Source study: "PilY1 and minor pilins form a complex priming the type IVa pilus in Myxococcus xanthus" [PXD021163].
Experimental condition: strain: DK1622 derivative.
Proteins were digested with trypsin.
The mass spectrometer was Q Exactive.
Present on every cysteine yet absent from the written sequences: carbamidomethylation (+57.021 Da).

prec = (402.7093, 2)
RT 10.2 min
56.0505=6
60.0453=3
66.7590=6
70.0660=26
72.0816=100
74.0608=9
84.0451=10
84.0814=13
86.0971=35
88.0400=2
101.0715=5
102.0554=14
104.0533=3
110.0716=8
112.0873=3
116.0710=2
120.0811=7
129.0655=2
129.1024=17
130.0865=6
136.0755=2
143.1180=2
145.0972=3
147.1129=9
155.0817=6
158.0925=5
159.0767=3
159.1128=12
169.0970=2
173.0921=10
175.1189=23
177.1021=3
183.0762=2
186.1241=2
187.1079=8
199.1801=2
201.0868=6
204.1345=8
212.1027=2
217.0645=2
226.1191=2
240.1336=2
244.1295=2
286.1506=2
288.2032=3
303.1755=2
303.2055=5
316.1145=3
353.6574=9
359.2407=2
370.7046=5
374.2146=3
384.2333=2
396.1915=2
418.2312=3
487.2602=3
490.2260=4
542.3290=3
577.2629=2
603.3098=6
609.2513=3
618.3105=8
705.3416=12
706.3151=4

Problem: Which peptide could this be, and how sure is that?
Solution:
#1 VSAEDVGK, 99%

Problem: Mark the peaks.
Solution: immonium S (60.05), immonium V (72.08), immonium E-H2O (84.05), immonium K-NH3 (84.08), immonium D (88.04), immonium E (102.06), y1-H2O (129.10), y1-NH3 (130.09), y1 (147.11), a2 (159.11), b2-H2O (169.10), y2-H2O (186.12), b2 (187.11), y2 (204.13), b3-H2O (240.13), y3 (303.21), internal-AED (316.11), y4 (418.23), y6 (618.31), y7 (705.34)

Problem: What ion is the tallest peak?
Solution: m/z 72.0816 is immonium V: the immonium ion of valine.

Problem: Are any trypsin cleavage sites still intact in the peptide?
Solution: It has none.